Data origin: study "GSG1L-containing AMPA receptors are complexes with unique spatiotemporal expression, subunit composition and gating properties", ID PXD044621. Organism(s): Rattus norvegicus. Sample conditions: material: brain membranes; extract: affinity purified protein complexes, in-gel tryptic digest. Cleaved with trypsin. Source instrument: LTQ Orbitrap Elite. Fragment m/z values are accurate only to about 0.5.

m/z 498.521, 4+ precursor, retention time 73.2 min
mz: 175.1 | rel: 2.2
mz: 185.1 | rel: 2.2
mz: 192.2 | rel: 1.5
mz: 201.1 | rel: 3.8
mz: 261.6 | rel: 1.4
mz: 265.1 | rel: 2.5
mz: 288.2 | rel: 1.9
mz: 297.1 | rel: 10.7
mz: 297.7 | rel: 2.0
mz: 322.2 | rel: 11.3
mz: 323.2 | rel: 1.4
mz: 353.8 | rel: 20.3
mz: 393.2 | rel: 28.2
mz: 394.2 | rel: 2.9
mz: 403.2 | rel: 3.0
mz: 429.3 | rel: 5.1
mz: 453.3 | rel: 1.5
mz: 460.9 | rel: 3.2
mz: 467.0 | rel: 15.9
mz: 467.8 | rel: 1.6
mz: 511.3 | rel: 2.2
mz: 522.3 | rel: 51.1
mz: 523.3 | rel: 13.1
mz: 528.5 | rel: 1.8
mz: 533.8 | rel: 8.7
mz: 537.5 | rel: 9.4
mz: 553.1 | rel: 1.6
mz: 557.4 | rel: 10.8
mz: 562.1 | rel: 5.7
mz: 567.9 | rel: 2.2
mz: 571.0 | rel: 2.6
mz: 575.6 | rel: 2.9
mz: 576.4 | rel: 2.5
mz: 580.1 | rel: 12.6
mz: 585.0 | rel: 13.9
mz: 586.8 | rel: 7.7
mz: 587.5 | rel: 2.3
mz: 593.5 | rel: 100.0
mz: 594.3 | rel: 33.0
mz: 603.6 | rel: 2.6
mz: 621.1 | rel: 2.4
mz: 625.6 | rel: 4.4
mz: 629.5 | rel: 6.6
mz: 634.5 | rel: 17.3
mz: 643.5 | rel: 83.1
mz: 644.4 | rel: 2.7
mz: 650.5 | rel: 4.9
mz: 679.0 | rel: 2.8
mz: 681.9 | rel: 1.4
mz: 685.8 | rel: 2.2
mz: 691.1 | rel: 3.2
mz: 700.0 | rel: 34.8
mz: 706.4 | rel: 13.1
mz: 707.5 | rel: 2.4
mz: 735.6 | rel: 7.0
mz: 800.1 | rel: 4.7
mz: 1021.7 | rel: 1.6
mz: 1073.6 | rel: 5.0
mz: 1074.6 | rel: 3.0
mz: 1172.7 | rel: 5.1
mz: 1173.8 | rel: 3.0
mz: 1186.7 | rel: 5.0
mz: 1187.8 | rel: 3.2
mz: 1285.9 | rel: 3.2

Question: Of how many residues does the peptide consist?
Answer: 18 residues in total.

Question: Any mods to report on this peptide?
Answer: Nope.

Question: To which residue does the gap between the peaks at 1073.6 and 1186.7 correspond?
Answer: The peaks are 113.1 apart, matching leucine or isoleucine (L/I) with residue mass 113.1.

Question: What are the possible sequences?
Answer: YTSALTHDAILVIAEAFR (99%)

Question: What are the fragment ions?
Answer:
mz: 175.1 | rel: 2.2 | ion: y1
mz: 185.1 | rel: 2.2 | ion: ?
mz: 192.2 | rel: 1.5 | ion: ?
mz: 201.1 | rel: 3.8 | ion: ?
mz: 261.6 | rel: 1.4 | ion: ?
mz: 265.1 | rel: 2.5 | ion: b2
mz: 288.2 | rel: 1.9 | ion: ?
mz: 297.1 | rel: 10.7 | ion: y5^2
mz: 297.7 | rel: 2.0 | ion: ?
mz: 322.2 | rel: 11.3 | ion: y2
mz: 323.2 | rel: 1.4 | ion: ?
mz: 353.8 | rel: 20.3 | ion: y6^2
mz: 393.2 | rel: 28.2 | ion: y3
mz: 394.2 | rel: 2.9 | ion: y3 isotope
mz: 403.2 | rel: 3.0 | ion: ?
mz: 429.3 | rel: 5.1 | ion: ?
mz: 453.3 | rel: 1.5 | ion: ?
mz: 460.9 | rel: 3.2 | ion: ?
mz: 467.0 | rel: 15.9 | ion: ?
mz: 467.8 | rel: 1.6 | ion: ?
mz: 511.3 | rel: 2.2 | ion: ?
mz: 522.3 | rel: 51.1 | ion: y4
mz: 523.3 | rel: 13.1 | ion: y4 isotope
mz: 528.5 | rel: 1.8 | ion: ?
mz: 533.8 | rel: 8.7 | ion: ?
mz: 537.5 | rel: 9.4 | ion: b10^2
mz: 553.1 | rel: 1.6 | ion: ?
mz: 557.4 | rel: 10.8 | ion: ?
mz: 562.1 | rel: 5.7 | ion: ?
mz: 567.9 | rel: 2.2 | ion: ?
mz: 571.0 | rel: 2.6 | ion: ?
mz: 575.6 | rel: 2.9 | ion: ?
mz: 576.4 | rel: 2.5 | ion: ?
mz: 580.1 | rel: 12.6 | ion: ?
mz: 585.0 | rel: 13.9 | ion: b11-H2O^2
mz: 586.8 | rel: 7.7 | ion: ?
mz: 587.5 | rel: 2.3 | ion: ?
mz: 593.5 | rel: 100.0 | ion: y5 or b11^2
mz: 594.3 | rel: 33.0 | ion: ?
mz: 603.6 | rel: 2.6 | ion: ?
mz: 621.1 | rel: 2.4 | ion: ?
mz: 625.6 | rel: 4.4 | ion: ?
mz: 629.5 | rel: 6.6 | ion: ?
mz: 634.5 | rel: 17.3 | ion: b12-H2O^2
mz: 643.5 | rel: 83.1 | ion: b12^2
mz: 644.4 | rel: 2.7 | ion: ?
mz: 650.5 | rel: 4.9 | ion: ?
mz: 679.0 | rel: 2.8 | ion: ?
mz: 681.9 | rel: 1.4 | ion: ?
mz: 685.8 | rel: 2.2 | ion: ?
mz: 691.1 | rel: 3.2 | ion: ?
mz: 700.0 | rel: 34.8 | ion: b13^2
mz: 706.4 | rel: 13.1 | ion: y6
mz: 707.5 | rel: 2.4 | ion: y6 isotope
mz: 735.6 | rel: 7.0 | ion: b14^2
mz: 800.1 | rel: 4.7 | ion: b15^2
mz: 1021.7 | rel: 1.6 | ion: ?
mz: 1073.6 | rel: 5.0 | ion: b10
mz: 1074.6 | rel: 3.0 | ion: b10 isotope
mz: 1172.7 | rel: 5.1 | ion: ?
mz: 1173.8 | rel: 3.0 | ion: ?
mz: 1186.7 | rel: 5.0 | ion: b11
mz: 1187.8 | rel: 3.2 | ion: b11 isotope
mz: 1285.9 | rel: 3.2 | ion: ?